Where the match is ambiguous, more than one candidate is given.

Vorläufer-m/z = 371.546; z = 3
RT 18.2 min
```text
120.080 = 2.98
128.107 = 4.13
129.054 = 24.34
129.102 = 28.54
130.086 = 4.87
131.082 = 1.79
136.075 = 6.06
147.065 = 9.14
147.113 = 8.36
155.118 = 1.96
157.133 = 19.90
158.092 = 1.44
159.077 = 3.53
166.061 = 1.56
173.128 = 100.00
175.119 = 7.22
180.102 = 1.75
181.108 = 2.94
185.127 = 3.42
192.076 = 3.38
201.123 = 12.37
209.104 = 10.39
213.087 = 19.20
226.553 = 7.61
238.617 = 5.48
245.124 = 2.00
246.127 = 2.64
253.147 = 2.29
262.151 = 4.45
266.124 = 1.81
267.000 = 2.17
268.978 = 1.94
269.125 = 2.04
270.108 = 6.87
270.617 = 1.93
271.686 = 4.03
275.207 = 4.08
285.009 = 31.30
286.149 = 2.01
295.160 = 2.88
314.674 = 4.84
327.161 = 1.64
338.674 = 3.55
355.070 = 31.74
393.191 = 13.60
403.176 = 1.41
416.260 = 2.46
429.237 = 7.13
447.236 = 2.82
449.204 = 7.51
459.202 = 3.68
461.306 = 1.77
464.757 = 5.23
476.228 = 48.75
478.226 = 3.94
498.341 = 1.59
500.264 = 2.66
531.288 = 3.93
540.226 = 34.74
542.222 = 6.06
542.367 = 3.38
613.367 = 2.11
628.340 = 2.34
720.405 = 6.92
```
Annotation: y1 at 147.113; y2 at 275.207; y4 at 461.306; y7 at 720.405; y8^2 at 429.237; y9^2 at 464.757; b2 at 185.127; y1-18 at 129.102; y1-17 at 130.086; a2 at 157.133
Peptide candidates: {"AIAHGMASVKK": "85%"}
Mods: none; Theoretical neutral mass: 1111.6172 Da; Backbone bonds with an ion: 6 of 10; Organism: Fervidobacterium pennivorans; Precursor neutral mass: 1111.616 Da; Cleavage: one end was not made by the enzyme; Stretches of unproven order: A1-I2, G5-A7, S8-V9

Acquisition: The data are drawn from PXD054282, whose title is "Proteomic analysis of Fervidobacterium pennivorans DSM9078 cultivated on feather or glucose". Source organism: Fervidobacterium pennivorans DSM 9078. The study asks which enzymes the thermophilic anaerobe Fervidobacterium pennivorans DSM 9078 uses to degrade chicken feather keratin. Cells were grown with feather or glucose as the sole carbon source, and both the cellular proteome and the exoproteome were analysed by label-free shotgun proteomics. Proteolysis was carried out with trypsin. Analysis was carried out on Orbitrap Exploris 480.